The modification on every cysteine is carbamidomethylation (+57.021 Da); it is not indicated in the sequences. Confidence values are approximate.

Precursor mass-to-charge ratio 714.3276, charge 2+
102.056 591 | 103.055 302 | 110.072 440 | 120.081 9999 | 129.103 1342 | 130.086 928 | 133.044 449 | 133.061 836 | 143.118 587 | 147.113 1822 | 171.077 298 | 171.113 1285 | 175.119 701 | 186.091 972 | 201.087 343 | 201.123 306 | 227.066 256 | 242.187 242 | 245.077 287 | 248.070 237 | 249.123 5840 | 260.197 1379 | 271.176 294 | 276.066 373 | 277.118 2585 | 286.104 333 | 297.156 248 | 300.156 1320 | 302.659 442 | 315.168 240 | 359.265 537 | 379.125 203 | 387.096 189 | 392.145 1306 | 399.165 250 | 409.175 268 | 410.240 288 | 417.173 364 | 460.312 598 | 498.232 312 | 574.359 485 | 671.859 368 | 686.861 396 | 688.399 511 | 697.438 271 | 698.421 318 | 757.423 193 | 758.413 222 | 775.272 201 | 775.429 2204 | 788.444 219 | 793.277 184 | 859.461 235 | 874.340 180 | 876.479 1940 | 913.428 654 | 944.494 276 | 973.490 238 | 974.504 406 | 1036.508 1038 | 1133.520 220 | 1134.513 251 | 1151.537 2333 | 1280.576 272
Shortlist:
#1 FEDCTSNNTVLK: 99%
Precursor error: +0.6 ppm | Share of listed intensity explained: 74% | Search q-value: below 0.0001 | Protein: RNA helicase (EmuJ_001199400, A0A068XUV9) | Residues the ladder does not order: none
Marked peaks:
y1: 147.113
y2: 260.197
y3: 359.265
y4: 460.312
y5: 574.359
y6: 688.399
y7: 775.429
y8: 876.479
y9: 1036.508
y10: 1151.537
y11: 1280.576
b2: 277.118
b3: 392.145
y1-H2O: 129.103
y1-NH3: 130.086
y2-H2O: 242.187
y7-H2O: 757.423
y10-H2O: 1133.520
y10-NH3: 1134.513
a2: 249.123
internal-TV: 201.123
internal-ED-H2O: 227.066
internal-ED: 245.077
internal-DC-CO: 248.070
internal-DC: 276.066
internal-NTV-H2O: 297.156
internal-NTV: 315.168
internal-TSNN: 417.173
Imm-E: 102.056
Imm-F: 120.081
Imm-C(cam): 133.044

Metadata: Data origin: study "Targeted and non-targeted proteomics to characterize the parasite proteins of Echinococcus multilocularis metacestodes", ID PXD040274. Source organism: Echinococcus multilocularis. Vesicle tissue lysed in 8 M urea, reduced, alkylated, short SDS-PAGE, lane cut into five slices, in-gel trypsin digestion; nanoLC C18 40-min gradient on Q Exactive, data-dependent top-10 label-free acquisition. Protease: trypsin. Fragmentation was done with HCD.